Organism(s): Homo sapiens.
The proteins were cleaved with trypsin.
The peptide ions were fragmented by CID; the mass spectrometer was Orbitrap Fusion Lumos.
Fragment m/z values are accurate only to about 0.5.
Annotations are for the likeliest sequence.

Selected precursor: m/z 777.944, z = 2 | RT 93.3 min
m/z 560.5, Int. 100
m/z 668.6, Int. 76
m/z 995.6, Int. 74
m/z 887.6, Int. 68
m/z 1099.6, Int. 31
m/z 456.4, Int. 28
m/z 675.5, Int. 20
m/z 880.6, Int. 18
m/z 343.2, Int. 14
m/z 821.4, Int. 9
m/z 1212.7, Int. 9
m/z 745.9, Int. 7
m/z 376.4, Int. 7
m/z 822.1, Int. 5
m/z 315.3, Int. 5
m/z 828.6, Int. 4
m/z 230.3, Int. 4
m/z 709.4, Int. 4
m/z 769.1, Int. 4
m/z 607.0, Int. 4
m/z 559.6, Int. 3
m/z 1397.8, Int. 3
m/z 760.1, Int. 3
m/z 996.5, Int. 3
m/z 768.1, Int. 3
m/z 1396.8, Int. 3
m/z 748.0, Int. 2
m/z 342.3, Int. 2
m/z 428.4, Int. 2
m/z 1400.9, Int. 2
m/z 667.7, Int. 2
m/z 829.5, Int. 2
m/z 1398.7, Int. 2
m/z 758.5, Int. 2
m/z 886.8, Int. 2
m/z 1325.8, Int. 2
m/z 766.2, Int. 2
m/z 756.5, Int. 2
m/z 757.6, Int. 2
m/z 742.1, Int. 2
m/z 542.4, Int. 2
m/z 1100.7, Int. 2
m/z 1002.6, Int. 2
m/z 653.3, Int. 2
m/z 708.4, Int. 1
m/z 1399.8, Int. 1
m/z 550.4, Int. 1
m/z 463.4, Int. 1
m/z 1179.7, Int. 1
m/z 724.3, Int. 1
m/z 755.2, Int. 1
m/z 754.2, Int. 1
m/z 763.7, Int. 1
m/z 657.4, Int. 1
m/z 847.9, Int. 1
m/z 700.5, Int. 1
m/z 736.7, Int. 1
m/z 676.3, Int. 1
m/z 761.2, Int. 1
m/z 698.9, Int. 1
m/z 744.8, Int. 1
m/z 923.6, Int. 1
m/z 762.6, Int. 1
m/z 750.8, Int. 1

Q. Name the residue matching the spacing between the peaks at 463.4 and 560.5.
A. A gap of 97.1 fits proline (P), residue mass 97.1.

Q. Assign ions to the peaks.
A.
m/z 315.3: a1
m/z 343.2: b1
m/z 376.4: y1
m/z 428.4: a2
m/z 456.4: b2
m/z 463.4: y2
m/z 560.5: y3
m/z 607.0: y9++
m/z 668.6: b4
m/z 675.5: y4
m/z 676.3: y4 isotope
m/z 769.1: precursor-H2O++
m/z 880.6: b6
m/z 887.6: y6
m/z 995.6: b7
m/z 996.5: b7 isotope
m/z 1099.6: y8
m/z 1100.7: y8 isotope
m/z 1179.7: b9
m/z 1212.7: y9

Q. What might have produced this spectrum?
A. [TMT6plex]-ILPDPDDPSK[TMT6plex] (near certain, 99%)

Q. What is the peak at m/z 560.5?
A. The peak at m/z 560.5 is the ion y3, which here means the last 3 residues (PSK), charge 1+.

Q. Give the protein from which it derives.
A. Zinc finger protein 592 (ZNF592, Q92610), residues 394 to 403.

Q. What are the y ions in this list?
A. y1, y2, y3, y4, y6, y8 and y9.